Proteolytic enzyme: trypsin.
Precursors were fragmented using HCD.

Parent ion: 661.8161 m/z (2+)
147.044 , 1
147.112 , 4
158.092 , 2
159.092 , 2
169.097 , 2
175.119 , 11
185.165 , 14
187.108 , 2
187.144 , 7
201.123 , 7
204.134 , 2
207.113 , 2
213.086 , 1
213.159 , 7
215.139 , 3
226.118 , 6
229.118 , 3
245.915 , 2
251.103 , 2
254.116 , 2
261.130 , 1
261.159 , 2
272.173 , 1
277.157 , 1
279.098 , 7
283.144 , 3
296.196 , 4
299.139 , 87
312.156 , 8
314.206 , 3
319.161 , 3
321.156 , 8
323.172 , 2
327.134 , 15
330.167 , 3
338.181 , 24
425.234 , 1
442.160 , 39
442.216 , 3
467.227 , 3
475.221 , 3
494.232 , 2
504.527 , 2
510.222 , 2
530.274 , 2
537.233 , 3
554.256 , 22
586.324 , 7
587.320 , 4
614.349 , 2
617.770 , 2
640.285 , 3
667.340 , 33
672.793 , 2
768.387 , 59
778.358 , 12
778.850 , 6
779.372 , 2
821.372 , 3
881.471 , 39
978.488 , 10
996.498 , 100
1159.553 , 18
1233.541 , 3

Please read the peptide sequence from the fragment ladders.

In neutral form, the 2+ precursor at m/z 661.8161 has a mass of 1321.618 Da.

For the y series, read from the C-terminus and start from water plus a proton (19.018):
y1 175.119: +156.101 = R
y2 338.181: +163.062 = Y
y3 467.227: +129.046 = E
y4 554.256: +87.029 = S
y5 667.340: +113.084 = L/I
y6 768.387: +101.047 = T
y7 881.471: +113.084 = L/I
y8 996.498: +115.027 = D
y9 1159.553: +163.055 = Y
Delta mass, final y ion to intact peptide (MH+): 163.07 = Y

Take a proton (1.007) as the start and read the b series from the N-terminus:
b2 327.134: +326.127 = maybe Y + Y
b3 442.160: +115.026 = D

The peptide that matches is YYDLTLSEYR, with a calculated mass of 1321.619 Da. Note that the steps do not separate L from I.

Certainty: confident
Labelled peaks: y1 at 175.119, y2 at 338.181, y3 at 467.227, y4 at 554.256, y5 at 667.340, y6 at 768.387, y7 at 881.471, y8 at 996.498, y9 at 1159.553, b2 at 327.134, b3 at 442.160, y1-NH3 at 158.092, y2-NH3 at 321.156, y8-H2O at 978.488, b4-H2O at 537.233, a2 at 299.139, internal-LT-CO at 187.144, internal-LS at 201.123, internal-LT at 215.139, internal-DL at 229.118, internal-YD-CO at 251.103, internal-YD at 279.098, internal-DLT-H2O at 312.156, internal-DLT at 330.167